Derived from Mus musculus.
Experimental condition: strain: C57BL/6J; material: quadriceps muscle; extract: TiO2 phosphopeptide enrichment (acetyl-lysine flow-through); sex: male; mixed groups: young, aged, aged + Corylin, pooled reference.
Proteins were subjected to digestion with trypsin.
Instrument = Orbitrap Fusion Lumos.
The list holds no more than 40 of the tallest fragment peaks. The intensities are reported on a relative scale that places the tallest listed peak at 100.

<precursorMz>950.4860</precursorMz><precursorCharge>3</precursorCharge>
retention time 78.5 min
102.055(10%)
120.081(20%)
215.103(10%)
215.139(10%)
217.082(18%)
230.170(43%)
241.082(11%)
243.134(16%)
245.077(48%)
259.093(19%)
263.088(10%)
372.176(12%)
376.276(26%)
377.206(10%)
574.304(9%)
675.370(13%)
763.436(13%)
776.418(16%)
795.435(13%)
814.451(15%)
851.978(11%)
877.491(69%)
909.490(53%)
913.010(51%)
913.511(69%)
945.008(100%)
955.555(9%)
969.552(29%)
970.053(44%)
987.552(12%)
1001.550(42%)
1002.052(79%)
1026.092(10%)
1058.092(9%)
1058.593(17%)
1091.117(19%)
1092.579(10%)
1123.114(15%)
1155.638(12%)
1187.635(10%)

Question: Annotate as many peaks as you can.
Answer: 263.088 = y2 +ED, 377.206 = b1 +(tmt)-M(ox), 675.370 = b4 +LGQ, 776.418 = b5 +T, 795.435 = b10++, 851.978 = b11++ +L, 909.490 = b12++ +D, 945.008 = b13++ +A, 1001.550 = b14++ +I, 1058.092 = b15++ +I, 245.077 = y2-H2O, 372.176 = EEL internal, 814.451 = PTK(tmt)EE internal, 102.055 = immonium E, 230.170 = whole tag, 1002.052 = b14++ isotope, 1058.593 = b15++ isotope

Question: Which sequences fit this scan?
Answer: (tmt)-M(ox)LGQTPTK(tmt)EELDAIIEEVDED 99%

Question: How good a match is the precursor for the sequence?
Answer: Theory gives m/z 950.4841; the error is then +2.0 ppm.